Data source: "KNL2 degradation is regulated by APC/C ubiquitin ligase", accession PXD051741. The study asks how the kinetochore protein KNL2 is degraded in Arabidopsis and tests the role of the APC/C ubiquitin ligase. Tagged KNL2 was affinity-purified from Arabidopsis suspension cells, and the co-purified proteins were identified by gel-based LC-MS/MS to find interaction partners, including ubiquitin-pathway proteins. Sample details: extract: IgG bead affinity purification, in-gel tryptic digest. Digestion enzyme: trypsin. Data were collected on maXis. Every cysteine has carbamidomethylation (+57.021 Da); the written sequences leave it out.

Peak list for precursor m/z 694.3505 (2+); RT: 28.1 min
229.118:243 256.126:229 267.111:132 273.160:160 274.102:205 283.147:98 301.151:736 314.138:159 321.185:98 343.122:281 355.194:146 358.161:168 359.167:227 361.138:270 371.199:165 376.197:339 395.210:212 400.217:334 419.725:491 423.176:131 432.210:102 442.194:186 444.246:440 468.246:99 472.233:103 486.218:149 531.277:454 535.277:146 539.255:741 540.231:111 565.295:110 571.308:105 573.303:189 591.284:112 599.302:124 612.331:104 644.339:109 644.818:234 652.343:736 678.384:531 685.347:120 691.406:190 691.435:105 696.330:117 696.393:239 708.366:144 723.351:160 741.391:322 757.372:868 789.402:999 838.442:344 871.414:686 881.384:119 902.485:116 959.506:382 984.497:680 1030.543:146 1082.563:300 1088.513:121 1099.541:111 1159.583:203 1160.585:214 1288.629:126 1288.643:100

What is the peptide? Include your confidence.
VEEAGLHLYSNR (99%)

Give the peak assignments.
y6 at 789.402, y4 at 539.255, y5 at 652.343, y8 at 959.506, y3 at 376.197, b2 at 229.118, y11^2 at 644.818, y3-17 at 359.167, y10 13C at 1160.585, y10 at 1159.583, b3 at 358.161, b5 at 486.218, y9 at 1030.543, y11 at 1288.629, b6 at 599.302, prec-18^2 at 685.347, y7 at 902.485, b10 at 1099.541, a6 at 571.308

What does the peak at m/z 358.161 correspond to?
The signal at m/z 358.161 is annotated b3: the first 3 residues (VEE), charge 1+.